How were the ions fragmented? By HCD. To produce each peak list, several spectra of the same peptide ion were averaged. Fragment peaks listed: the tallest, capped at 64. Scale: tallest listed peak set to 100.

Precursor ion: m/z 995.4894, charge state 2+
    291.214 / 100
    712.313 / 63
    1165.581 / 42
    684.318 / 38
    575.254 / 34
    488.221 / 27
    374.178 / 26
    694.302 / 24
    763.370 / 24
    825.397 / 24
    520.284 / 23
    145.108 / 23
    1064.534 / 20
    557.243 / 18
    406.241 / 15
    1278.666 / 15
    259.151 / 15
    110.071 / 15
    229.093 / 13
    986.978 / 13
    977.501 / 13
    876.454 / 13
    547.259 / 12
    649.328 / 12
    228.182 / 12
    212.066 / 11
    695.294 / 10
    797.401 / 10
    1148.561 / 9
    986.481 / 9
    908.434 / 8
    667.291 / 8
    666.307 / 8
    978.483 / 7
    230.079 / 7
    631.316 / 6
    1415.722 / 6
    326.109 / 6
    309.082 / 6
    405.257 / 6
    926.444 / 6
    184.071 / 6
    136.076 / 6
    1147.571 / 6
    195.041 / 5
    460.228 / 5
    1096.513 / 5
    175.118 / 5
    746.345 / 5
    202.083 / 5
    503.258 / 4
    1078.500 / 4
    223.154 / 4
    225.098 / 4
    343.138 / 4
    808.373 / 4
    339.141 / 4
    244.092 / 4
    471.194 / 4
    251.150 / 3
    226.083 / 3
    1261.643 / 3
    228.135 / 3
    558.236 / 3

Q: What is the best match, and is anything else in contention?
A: {"[iTRAQ4plex]-NDNSHITSTLNENDK[iTRAQ4plex]": 0.99}

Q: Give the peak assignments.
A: 291.21 y1; 406.24 y2; 520.28 y3; 649.33 y4; 763.37 y5; 876.45 y6; 977.50 y7; 1064.53 y8; 1165.58 y9; 1278.67 y10; 1415.72 y11; 259.15 b1; 374.18 b2; 488.22 b3; 575.25 b4; 712.31 b5; 825.40 b6; 926.44 b7; 503.26 y3-NH3; 631.32 y4-H2O; 746.35 y5-NH3; 1147.57 y9-H2O; 1148.56 y9-NH3; 1261.64 y10-NH3; 471.19 b3-NH3; 557.24 b4-H2O; 694.30 b5-H2O; 808.37 b6-NH3; 908.43 b7-H2O; 1096.51 b9-H2O; 460.23 a3; 547.26 a4; 684.32 a5; 797.40 a6; 986.48 prec-H2O^2+; 986.98 prec-NH3^2+; 184.07 NS-H2O internal; 202.08 NS internal; 223.15 HI-CO internal; 225.10 SH internal; 226.08 NE-H2O internal; 228.14 LN internal; 230.08 DN internal; 244.09 NE internal; 251.15 HI internal; 339.14 NSH internal; 110.07 imm. H; 145.11 whole tag; 695.29 b5-H2O M+1

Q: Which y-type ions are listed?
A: y1, y2, y3, y4, y5, y6, y7, y8, y9, y10 and y11.

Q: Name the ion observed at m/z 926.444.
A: The identity of the m/z 926.444 peak is b7: the first 7 residues (NDNSHIT), charge 1+.

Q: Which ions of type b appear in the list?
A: b1, b2, b3, b4, b5, b6 and b7.